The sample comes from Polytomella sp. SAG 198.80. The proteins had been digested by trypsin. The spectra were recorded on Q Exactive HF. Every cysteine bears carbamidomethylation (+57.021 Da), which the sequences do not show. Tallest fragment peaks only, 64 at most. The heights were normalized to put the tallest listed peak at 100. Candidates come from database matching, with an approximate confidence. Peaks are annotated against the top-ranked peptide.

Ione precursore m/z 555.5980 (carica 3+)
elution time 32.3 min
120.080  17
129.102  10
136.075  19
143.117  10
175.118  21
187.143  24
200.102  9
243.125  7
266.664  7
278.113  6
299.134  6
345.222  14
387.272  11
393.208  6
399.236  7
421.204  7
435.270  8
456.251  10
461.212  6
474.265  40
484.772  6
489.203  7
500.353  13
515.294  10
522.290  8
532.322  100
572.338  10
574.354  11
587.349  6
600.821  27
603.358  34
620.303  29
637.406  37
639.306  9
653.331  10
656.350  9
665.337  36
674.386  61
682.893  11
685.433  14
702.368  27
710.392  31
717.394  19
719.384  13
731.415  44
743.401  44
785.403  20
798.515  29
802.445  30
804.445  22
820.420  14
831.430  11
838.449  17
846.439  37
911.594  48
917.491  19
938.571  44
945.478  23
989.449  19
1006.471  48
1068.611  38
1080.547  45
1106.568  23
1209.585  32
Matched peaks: y1 = 175.118 | y3 = 435.270 | y4 = 532.322 | y4++ = 266.664 | y5 = 603.358 | y6 = 674.386 | y7 = 731.415 | y8 = 846.439 | y9 = 1006.471 | b5 = 489.203 | y4-NH3 = 515.294 | y9-NH3 = 989.449 | a2 = 143.117 | a5 = 461.212 | int GAA = 200.102 | imm F = 120.080
Call: GISACAVCDGAAPIFR, almost certain
Mods: only the fixed ones
Molecular formula: C70H113N21O22S2
Calculated monoisotopic mass: 1663.7810 Da
Explained intensity: 32%
Backbone bonds with an ion: 9 of 15
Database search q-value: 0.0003
Protein: Thioredoxin reductase (PPAR00522_LOCUS14287, A0A7S0V3V0)